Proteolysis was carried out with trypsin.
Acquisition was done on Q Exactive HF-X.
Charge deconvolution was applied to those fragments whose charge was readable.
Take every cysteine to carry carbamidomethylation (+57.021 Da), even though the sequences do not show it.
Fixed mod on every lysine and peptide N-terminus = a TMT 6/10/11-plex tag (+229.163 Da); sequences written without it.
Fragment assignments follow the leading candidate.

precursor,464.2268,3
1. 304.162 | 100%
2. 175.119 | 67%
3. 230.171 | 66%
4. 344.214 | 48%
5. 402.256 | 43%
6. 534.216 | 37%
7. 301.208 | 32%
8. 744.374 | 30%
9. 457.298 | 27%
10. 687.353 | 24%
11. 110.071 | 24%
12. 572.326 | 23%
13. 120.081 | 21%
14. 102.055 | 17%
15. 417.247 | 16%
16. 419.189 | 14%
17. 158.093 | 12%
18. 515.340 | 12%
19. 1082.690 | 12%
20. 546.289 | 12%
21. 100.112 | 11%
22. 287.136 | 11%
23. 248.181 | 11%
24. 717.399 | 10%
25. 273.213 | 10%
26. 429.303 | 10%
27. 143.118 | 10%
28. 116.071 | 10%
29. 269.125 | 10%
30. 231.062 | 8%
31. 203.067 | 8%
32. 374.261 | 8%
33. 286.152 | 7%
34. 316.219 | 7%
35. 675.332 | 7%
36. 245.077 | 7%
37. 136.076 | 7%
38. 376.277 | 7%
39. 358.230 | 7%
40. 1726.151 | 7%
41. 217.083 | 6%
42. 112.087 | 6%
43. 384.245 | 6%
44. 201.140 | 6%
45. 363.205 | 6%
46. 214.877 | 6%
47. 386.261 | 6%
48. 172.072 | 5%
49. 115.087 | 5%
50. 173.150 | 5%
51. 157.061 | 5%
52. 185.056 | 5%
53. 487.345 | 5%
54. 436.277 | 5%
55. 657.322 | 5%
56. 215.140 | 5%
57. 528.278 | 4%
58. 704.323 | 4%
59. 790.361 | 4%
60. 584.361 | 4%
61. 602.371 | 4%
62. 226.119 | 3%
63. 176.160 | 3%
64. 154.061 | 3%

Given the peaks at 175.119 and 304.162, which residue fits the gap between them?
The match is glutamate (E): gap 129.043, residue mass 129.043.

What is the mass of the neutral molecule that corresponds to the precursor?
1389.659 Da = 3 × (m/z − 1.00728).

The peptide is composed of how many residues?
10 amino acid residues.

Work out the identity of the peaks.
304.162: y2
175.119: y1
230.171: cleaved tag
344.214: b1
534.216: y4
744.374: b5
457.298: b2
687.353: b4
572.326: b3
102.055: imm(E)
419.189: y3
158.093: y1-NH3
287.136: y2-NH3
429.303: a2
231.062: int DD
203.067: int DD-CO
286.152: y2-H2O
316.219: a1
245.077: int DE
217.083: int DE-CO
112.087: imm(R-NH3)
704.323: y6

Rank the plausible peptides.
NLDDGIDDER (confidence 99%)

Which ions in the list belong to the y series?
y1, y2, y3, y4 and y6.

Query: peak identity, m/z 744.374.
The peak at m/z 744.374 is assigned to b5, which represents the first 5 residues (NLDDG), charge 1+.

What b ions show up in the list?
b1, b2, b3, b4 and b5.